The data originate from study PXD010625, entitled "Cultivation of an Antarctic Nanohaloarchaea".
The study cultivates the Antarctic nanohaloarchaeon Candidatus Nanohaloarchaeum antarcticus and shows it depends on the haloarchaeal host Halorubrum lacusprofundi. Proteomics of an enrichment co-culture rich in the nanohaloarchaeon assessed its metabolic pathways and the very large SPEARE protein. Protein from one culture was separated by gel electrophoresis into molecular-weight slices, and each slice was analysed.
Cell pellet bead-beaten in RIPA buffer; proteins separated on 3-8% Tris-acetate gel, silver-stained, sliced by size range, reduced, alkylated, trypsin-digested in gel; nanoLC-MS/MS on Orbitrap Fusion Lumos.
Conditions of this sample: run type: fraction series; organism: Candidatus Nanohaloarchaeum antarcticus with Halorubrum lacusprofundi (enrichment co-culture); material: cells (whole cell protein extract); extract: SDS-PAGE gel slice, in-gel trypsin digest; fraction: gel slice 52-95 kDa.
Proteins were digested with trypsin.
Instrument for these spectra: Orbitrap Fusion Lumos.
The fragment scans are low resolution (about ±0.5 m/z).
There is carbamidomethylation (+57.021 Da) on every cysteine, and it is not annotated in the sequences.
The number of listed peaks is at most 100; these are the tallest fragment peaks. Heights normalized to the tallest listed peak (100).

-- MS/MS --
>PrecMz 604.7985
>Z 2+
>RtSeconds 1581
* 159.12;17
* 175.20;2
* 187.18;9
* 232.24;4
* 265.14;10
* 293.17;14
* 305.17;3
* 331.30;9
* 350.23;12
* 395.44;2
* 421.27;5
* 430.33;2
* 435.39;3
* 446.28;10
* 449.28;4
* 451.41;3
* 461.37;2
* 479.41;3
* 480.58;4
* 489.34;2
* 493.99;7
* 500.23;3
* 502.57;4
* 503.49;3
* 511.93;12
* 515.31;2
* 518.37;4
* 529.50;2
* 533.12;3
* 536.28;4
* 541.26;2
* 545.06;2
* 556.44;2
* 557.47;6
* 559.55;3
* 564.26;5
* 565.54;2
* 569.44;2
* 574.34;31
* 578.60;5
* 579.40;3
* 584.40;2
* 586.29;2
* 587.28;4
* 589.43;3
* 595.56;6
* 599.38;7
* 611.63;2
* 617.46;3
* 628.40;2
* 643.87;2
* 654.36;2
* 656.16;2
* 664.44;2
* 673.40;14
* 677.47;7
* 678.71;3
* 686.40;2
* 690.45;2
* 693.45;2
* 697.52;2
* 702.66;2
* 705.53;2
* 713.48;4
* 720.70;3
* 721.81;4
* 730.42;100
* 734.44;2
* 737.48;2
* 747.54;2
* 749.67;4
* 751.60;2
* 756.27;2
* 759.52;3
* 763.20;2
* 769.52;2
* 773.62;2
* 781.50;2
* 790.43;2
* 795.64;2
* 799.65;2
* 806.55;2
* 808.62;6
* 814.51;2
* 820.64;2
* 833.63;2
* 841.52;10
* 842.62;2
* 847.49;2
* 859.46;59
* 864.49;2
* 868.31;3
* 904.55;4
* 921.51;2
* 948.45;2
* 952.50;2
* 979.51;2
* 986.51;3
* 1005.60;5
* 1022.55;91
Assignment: SVYEGVQDVGR
P(correct): 0.99
Next best: none found
Intensity explained: 60%; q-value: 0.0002; Measured neutral mass: 1207.582 Da; Residues whose order the peaks leave open: S1-V2
Ions assigned:
* 730.42 = y_7
* 1022.55 = y_9
* 859.46 = y_8
* 574.34 = y_5
* 159.12 = a_2
* 673.40 = y_6
* 350.23 = b_3
* 511.93 = y_9(2+)
* 446.28 = y_4
* 841.52 = y_8-H2O
* 187.18 = b_2
* 331.30 = y_3
* 232.24 = y_2
* 536.28 = b_5
* 175.20 = y_1
* 842.62 = y_8-H2O iso1